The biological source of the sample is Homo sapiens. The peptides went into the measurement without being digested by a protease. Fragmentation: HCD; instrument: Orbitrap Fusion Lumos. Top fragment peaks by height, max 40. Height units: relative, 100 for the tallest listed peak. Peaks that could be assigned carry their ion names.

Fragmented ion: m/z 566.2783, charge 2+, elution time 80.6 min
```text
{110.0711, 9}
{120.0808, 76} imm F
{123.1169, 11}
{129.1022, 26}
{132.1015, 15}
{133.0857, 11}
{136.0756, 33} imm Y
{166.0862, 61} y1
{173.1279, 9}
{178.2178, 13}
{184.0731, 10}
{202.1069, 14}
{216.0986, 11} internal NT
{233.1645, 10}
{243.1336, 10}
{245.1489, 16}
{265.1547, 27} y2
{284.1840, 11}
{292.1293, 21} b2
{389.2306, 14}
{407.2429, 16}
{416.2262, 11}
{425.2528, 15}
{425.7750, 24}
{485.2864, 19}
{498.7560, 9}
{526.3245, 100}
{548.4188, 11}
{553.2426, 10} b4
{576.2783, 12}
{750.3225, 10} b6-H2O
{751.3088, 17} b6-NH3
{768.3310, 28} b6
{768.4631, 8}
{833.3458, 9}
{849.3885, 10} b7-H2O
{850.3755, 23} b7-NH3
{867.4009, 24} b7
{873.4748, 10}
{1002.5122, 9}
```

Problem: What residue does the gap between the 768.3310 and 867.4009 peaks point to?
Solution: The observed gap, 99.0699, agrees with the residue mass of valine (V), 99.0684.

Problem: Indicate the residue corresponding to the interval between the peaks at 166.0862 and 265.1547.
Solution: The difference is 99.0685, which corresponds to valine (V), residue mass 99.0684.

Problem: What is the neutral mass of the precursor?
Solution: Multiplying (m/z − 1.00728) by 2 gives a neutral mass of 1130.542 Da.

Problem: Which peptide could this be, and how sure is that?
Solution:
1) YQFNTNVVF | firm, 99%